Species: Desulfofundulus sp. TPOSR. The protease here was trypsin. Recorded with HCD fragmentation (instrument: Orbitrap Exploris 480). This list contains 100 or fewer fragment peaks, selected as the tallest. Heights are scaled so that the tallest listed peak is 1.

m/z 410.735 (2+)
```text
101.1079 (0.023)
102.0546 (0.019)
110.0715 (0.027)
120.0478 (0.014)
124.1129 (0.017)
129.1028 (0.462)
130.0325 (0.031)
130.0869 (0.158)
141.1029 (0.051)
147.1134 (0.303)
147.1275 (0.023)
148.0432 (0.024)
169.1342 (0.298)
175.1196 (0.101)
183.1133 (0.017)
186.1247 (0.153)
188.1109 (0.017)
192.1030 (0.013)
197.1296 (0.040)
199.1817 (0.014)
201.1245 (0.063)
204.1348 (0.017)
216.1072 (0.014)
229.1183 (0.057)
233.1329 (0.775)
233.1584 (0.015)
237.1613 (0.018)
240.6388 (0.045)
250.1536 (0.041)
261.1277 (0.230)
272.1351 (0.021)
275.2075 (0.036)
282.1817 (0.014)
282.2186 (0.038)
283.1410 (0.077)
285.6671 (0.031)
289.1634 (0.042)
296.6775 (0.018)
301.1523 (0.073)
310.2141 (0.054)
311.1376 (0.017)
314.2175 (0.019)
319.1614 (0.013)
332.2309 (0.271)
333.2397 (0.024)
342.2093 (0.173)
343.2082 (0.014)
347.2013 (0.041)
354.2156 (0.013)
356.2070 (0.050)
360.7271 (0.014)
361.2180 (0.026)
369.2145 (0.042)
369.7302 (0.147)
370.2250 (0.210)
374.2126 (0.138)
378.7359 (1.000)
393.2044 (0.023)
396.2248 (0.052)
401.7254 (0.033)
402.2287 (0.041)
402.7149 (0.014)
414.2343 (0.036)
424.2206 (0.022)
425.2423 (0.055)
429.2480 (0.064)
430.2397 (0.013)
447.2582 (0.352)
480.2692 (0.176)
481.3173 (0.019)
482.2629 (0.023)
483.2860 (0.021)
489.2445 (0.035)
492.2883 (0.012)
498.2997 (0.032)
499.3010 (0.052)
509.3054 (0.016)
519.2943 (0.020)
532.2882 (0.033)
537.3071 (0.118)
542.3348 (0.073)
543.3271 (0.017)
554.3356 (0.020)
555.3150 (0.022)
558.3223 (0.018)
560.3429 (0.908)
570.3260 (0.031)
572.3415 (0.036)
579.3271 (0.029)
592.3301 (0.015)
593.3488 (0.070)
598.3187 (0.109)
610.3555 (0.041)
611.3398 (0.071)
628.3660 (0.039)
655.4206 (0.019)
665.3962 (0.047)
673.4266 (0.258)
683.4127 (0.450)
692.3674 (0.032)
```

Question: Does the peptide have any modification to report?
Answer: Yes. The peptide carries the following: oxidation on M1.

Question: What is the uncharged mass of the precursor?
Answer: Result 819.455 Da; calc: (m/z − 1.00728) × 2.

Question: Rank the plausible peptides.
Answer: M[+15.9949]LLDGKK, very high

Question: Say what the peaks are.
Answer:
101.11: imm(K)
120.05: a1
129.10: y1-H2O
130.09: y1-NH3
147.11: y1
186.12: GK internal
197.13: b2-CH4SO
201.12: LD-CO internal
229.12: LD internal
233.13: a2
261.13: b2
275.21: y2
301.15: DGK internal
310.21: b3-CH4SO
314.22: y3-H2O
332.23: y3
374.21: b3
378.74: prec-CH4SO++
401.73: prec-H2O++
414.23: LDGK internal
425.24: b4-CH4SO
429.25: y4-H2O
447.26: y4
482.26: b5-CH4SO
489.24: b4
542.33: y5-H2O
560.34: y5
610.36: b6-CH4SO
655.42: y6-H2O
673.43: y6

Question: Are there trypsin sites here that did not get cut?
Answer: Cleavage was missed after K6, for a total of 1.